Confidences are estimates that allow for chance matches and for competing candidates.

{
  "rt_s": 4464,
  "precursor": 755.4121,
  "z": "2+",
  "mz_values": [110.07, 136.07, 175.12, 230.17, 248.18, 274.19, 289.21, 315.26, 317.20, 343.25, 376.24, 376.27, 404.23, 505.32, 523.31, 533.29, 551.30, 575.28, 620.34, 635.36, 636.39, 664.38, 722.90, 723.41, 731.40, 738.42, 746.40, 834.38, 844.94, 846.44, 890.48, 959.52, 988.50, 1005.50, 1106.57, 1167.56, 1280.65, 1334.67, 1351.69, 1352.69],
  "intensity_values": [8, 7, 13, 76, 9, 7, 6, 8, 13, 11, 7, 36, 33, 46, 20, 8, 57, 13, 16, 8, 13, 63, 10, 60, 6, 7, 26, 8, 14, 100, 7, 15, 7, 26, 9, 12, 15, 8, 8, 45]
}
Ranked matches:
#1 [TMT6plex]-SSFLPEDEK[TMT6plex], 99%
Monoisotopic mass: 1508.8128 Da; Mass error: -2.1 ppm; Matched intensity: 66%; Bonds covered: 7 of 8; Precursor neutral mass: 1508.810 Da; Order not shown by the fragments: P5-E6
Fragment assignments: 230.17 is intact tag | 289.21 is a1 | 317.20 is b1 | 376.24 is a2 | 376.27 is y1 | 404.23 is b2 | 505.32 is y2 | 523.31 is a3 | 533.29 is b3-H2O | 551.30 is b3 | 620.34 is y3 | 636.39 is a4 | 664.38 is b4 | 746.40 is precursor-H2O 2+ | 846.44 is y5 | 890.48 is b6 | 959.52 is y6 | 1005.50 is b7

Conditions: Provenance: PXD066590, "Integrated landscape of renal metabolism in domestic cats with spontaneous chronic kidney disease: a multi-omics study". This one is from Felis catus. The sample: material: kidney cortex. Digestion was done with trypsin. Instrument: Orbitrap Fusion Lumos.